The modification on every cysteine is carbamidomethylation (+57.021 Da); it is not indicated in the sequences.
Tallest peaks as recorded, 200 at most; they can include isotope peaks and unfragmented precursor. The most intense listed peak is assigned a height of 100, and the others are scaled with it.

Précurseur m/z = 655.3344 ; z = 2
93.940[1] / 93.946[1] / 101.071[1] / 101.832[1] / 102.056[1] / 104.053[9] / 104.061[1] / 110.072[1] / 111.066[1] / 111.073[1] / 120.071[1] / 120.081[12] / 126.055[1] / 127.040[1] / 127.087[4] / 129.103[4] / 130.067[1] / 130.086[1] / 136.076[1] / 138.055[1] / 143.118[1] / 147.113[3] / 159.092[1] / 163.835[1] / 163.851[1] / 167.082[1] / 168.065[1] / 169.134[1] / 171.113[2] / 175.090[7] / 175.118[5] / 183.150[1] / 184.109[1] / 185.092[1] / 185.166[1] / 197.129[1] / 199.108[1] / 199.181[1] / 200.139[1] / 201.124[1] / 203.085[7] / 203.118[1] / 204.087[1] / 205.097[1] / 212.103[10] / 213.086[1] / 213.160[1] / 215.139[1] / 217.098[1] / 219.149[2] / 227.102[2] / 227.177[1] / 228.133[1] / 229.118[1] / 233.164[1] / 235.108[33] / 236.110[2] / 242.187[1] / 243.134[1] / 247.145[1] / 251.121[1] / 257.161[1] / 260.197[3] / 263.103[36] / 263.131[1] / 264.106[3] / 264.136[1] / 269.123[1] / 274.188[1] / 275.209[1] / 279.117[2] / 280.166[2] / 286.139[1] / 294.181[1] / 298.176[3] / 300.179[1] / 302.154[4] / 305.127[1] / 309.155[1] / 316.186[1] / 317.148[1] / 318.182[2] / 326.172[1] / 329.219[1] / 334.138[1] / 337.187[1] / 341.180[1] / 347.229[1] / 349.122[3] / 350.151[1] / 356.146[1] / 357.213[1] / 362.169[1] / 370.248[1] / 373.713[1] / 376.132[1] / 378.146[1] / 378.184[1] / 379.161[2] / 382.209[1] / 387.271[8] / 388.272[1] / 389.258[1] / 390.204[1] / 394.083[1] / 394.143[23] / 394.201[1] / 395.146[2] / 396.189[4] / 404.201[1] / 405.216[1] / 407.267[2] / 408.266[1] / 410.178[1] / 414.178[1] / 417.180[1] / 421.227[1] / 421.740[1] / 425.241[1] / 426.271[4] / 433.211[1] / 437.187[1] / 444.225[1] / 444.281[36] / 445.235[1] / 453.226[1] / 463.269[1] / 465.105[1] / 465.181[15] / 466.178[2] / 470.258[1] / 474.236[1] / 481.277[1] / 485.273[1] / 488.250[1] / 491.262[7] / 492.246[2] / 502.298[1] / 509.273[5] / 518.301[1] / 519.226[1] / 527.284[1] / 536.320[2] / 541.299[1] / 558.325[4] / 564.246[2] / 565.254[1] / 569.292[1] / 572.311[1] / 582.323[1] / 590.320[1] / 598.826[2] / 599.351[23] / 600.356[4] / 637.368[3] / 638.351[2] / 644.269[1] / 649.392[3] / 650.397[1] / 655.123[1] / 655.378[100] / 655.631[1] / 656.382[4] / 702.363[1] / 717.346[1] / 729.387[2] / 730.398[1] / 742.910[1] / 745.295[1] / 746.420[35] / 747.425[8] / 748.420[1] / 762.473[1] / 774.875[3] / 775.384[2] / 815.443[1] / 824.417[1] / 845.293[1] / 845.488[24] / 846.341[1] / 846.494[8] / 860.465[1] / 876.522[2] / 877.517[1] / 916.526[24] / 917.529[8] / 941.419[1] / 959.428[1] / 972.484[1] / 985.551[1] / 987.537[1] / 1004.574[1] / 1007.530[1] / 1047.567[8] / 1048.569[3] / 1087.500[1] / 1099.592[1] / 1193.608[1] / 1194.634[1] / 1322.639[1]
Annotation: {"175.118": "y1", "274.188": "y2", "387.271": "y3", "502.298": "y4", "599.351": "y5", "300.179": "y5++", "746.420": "y6", "373.713": "y6++", "845.488": "y7", "916.526": "y8", "1047.567": "y9", "1194.634": "y10", "263.103": "b2", "394.143": "b3", "465.181": "b4", "564.246": "b5", "257.161": "y2-NH3", "370.248": "y3-NH3", "485.273": "y4-NH3", "582.323": "y5-NH3", "729.387": "y6-NH3", "376.132": "b3-H2O", "235.108": "a2", "437.187": "a4", "143.118": "int AV-CO", "171.113": "int AV", "175.090": "int MA-CO", "185.092": "int PD-CO", "185.166": "int IV-CO", "201.124": "int DI-CO", "203.085": "int MA", "213.086": "int PD", "213.160": "int IV", "219.149": "int VF-CO", "229.118": "int DI", "247.145": "int VF", "251.121": "int FM-CO", "279.117": "int FM", "302.154": "int MAV", "318.182": "int AVF", "326.172": "int PDI", "350.151": "int FMA", "425.241": "int PDIV", "104.053": "imm(M)", "120.081": "imm(F)", "204.087": "int MA isotope", "236.110": "a2 isotope", "264.106": "b2 isotope", "388.272": "y3 isotope", "395.146": "b3 isotope", "565.254": "b5 isotope", "600.356": "y5 isotope", "747.425": "y6 isotope", "846.494": "y7 isotope", "917.529": "y8 isotope", "1048.569": "y9 isotope"}
Best match: DFMAVFPDIVR
P(correct): 99%
Chemical formula: C61H92N14O16S; Error: +0.5 ppm; Share of listed intensity explained: 54%; Bonds covered: 10 of 10; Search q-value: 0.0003; Observed mass: 1308.654 Da; Residues the ladder does not order: none
Probable co-eluting peptide: IPNGILNFFFK, 2+, precursor 655.37. Ions: y1 147.113, y2 294.181, b4 382.209, y5 702.363, y6 815.443, y8 985.551, y9 1099.592

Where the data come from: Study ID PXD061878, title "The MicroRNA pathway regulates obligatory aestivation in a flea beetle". The material is from Psylliodes chrysocephalus. Conditions of this sample: material: whole body, adult females (pool of 4). Digested with trypsin. Instrument = Q Exactive; fragmentation = HCD.